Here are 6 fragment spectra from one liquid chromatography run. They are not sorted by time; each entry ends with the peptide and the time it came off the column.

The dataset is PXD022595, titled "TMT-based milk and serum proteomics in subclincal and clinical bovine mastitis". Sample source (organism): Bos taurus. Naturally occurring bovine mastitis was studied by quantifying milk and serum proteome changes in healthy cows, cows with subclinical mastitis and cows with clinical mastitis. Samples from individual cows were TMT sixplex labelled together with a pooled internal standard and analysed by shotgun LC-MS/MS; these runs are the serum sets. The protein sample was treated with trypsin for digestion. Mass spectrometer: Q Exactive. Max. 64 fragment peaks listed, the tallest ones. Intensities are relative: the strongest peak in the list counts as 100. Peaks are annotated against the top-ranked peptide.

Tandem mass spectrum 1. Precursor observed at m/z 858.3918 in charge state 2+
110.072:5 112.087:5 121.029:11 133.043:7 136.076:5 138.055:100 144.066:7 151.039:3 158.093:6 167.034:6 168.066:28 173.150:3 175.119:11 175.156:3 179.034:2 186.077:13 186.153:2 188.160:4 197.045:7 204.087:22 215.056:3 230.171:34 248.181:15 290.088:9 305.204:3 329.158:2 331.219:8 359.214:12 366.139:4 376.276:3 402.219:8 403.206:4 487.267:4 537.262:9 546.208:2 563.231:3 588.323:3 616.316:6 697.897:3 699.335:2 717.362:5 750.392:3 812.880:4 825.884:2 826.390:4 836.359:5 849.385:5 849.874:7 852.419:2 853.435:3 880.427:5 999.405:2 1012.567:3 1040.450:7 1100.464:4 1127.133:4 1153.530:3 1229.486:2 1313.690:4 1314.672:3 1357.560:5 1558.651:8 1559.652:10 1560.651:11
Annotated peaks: 175.119 -> y1, 403.206 -> y4, 563.231 -> y5, 836.359 -> y7, 999.405 -> y8, 1100.464 -> y9, 1229.486 -> y10, 1357.560 -> y11, 359.214 -> b1, 487.267 -> b2, 616.316 -> b3, 717.362 -> b4, 880.427 -> b5, 1040.450 -> b6, 1153.530 -> b7, 158.093 -> y1-NH3, 329.158 -> y3-NH3, 546.208 -> y5-NH3, 331.219 -> a1, 588.323 -> a3, 849.385 -> parent-H2O++, 849.874 -> parent-NH3++, 112.087 -> imm(R-NH3), 133.043 -> imm(C(cam)), 136.076 -> imm(Y), 230.171 -> whole tag
Likeliest peptide: (tmt)-EQETYC(cam)IC(cam)GNGR
Posterior probability: 99%
RT (min): 58.3

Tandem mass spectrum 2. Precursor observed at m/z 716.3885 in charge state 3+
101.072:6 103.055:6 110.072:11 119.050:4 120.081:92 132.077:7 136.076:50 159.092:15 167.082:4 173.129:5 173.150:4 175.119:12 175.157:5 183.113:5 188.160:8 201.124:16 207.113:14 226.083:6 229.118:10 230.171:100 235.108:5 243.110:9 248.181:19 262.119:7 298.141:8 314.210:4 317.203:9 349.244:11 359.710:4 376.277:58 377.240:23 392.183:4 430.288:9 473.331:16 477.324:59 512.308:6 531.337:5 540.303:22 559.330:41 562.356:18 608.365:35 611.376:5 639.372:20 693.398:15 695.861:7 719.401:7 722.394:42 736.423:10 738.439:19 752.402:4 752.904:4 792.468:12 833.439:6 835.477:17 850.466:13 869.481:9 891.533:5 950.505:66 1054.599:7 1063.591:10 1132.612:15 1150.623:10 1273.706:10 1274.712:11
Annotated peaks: 376.277 -> y1, 477.324 -> y2, 608.365 -> y3, 736.423 -> y4, 850.466 -> y5, 317.203 -> b1, 430.288 -> b2, 559.330 -> b3, 722.394 -> b4, 835.477 -> b5, 950.505 -> b6, 1063.591 -> b7, 1150.623 -> b8, 719.401 -> y4-NH3, 359.710 -> y4-H2O++, 833.439 -> y5-NH3, 1132.612 -> b8-H2O, 531.337 -> a3, 173.129 -> int(LS-CO), 183.113 -> int(LS-H2O), 201.124 -> int(LS), 207.113 -> int(SF-CO), 229.118 -> int(LD), 235.108 -> int(SF), 243.110 -> int(NQ), 262.119 -> int(FN), 392.183 -> int(YLD), 101.072 -> imm(Q), 120.081 -> imm(F), 136.076 -> imm(Y), 230.171 -> whole tag
Likeliest peptide: (tmt)-SLEYLDLSFNQMTK(tmt)
Posterior probability: 99%
Further peaks fit a co-eluting peptide: (tmt)-FYVVMWK(tmt) (2+, m/z 715.92): 540.303 -> b2, 562.356 -> y2, 639.372 -> b3, 693.398 -> y3, 738.439 -> b4, 792.468 -> y4, 869.481 -> b5, 891.533 -> y5, 1054.599 -> y6
RT (min): 101.1

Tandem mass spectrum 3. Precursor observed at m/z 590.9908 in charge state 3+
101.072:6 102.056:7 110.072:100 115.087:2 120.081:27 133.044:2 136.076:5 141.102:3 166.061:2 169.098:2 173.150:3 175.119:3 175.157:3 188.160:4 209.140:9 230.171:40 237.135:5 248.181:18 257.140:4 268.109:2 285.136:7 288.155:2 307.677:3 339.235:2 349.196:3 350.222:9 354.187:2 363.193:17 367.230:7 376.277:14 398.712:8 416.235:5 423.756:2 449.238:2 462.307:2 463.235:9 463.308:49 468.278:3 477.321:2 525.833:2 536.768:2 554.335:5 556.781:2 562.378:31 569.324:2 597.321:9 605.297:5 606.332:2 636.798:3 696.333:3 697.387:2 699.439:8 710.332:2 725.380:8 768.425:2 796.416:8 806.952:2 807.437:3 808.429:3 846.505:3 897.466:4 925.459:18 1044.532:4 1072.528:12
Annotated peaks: 376.277 -> y1, 463.308 -> y2, 562.378 -> y3, 699.439 -> y4, 350.222 -> y4++, 846.505 -> y5, 423.756 -> y5++, 367.230 -> b1, 468.278 -> b2, 597.321 -> b3, 725.380 -> b4, 363.193 -> b4++, 796.416 -> b5, 398.712 -> b5++, 925.459 -> b6, 463.235 -> b6++, 1072.528 -> b7, 536.768 -> b7++, 605.297 -> b8++, 354.187 -> b4-H2O++, 339.235 -> a1, 569.324 -> a3, 697.387 -> a4, 768.425 -> a5, 897.466 -> a6, 1044.532 -> a7, 209.140 -> int(HV-CO), 237.135 -> int(HV), 257.140 -> int(FH-CO), 285.136 -> int(FH), 101.072 -> imm(Q), 102.056 -> imm(E), 110.072 -> imm(H), 120.081 -> imm(F), 230.171 -> whole tag
Likeliest peptide: (tmt)-HTEQAEFHVSK(tmt)
Posterior probability: 99%
RT (min): 59.7

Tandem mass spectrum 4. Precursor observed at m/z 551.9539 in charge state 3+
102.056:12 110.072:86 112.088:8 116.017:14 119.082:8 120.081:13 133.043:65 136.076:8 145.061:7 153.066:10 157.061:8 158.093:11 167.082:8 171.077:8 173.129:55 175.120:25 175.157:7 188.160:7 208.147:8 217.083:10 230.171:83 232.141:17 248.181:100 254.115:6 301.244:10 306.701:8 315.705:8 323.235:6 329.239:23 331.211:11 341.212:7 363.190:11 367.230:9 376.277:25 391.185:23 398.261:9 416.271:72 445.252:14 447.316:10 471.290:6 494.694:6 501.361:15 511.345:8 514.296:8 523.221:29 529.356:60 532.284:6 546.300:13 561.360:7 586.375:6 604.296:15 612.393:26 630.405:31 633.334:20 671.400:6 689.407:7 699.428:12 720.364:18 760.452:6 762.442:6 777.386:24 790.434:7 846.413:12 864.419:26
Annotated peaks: 175.120 -> y1, 232.141 -> y2, 546.300 -> y5, 633.334 -> y6, 720.364 -> y7, 777.386 -> y8, 864.419 -> y9, 329.239 -> b1, 416.271 -> b2, 529.356 -> b3, 630.405 -> b4, 790.434 -> b5, 158.093 -> y1-NH3, 846.413 -> y9-H2O, 398.261 -> b2-H2O, 511.345 -> b3-H2O, 612.393 -> b4-H2O, 301.244 -> a1, 501.361 -> a3, 762.442 -> a5, 112.088 -> imm(R-NH3), 133.043 -> imm(C(cam)), 230.171 -> whole tag
Likeliest peptide: (tmt)-VSITC(cam)SGSSSNIGR
Posterior probability: 99%
RT (min): 59.4

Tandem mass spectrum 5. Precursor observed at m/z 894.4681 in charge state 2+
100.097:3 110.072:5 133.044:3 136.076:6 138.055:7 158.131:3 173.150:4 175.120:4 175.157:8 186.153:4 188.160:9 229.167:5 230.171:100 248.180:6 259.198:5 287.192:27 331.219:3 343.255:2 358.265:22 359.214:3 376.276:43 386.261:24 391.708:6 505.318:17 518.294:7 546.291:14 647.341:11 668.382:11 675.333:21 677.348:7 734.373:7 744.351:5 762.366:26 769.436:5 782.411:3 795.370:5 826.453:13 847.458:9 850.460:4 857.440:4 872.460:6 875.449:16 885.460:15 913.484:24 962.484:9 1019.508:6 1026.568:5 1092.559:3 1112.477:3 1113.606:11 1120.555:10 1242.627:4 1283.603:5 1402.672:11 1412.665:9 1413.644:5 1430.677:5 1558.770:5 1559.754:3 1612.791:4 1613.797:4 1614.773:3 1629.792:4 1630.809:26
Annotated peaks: 376.276 -> y1, 505.318 -> y2, 668.382 -> y3, 769.436 -> y4, 826.453 -> y5, 913.484 -> y6, 1026.568 -> y7, 1113.606 -> y8, 1402.672 -> y10, 287.192 -> b1, 386.261 -> b2, 546.291 -> b3, 675.333 -> b4, 762.366 -> b5, 875.449 -> b6, 962.484 -> b7, 1019.508 -> b8, 1120.555 -> b9, 1412.665 -> b11, 744.351 -> b5-H2O, 857.440 -> b6-H2O, 259.198 -> a1, 358.265 -> a2, 518.294 -> a3, 647.341 -> a4, 734.373 -> a5, 847.458 -> a6, 1092.559 -> a9, 885.460 -> parent-H2O++, 133.044 -> imm(C(cam)), 136.076 -> imm(Y), 230.171 -> whole tag
Likeliest peptide: (tmt)-GVC(cam)ESISGTYEK(tmt)
Posterior probability: 99%
RT (min): 66.6

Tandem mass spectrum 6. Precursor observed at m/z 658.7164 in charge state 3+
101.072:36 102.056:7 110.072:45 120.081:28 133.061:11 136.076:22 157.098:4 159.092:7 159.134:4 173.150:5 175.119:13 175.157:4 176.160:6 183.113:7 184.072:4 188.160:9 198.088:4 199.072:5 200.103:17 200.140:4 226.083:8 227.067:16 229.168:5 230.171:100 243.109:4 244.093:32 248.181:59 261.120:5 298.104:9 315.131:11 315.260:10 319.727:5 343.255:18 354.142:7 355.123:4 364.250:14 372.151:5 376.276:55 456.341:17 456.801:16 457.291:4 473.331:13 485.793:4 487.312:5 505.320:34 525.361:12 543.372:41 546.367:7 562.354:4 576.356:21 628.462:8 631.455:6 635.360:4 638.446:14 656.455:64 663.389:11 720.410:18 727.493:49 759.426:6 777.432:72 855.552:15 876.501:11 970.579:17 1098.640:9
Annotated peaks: 376.276 -> y1, 505.320 -> y2, 576.356 -> y3, 663.389 -> y4, 720.410 -> y5, 777.432 -> y6, 876.501 -> y7, 343.255 -> b1, 456.341 -> b2, 543.372 -> b3, 656.455 -> b4, 727.493 -> b5, 855.552 -> b6, 970.579 -> b7, 1098.640 -> b8, 487.312 -> y2-H2O, 759.426 -> y6-H2O, 525.361 -> b3-H2O, 638.446 -> b4-H2O, 315.260 -> a1, 628.462 -> a4, 157.098 -> int(VG), 200.103 -> int(AQ), 244.093 -> int(QD), 315.131 -> int(AQD), 372.151 -> int(QDQ), 101.072 -> imm(Q), 102.056 -> imm(E), 230.171 -> whole tag
Likeliest peptide: (tmt)-ILSLAQDQVGGSAEK(tmt)
Posterior probability: 99%
RT (min): 83.9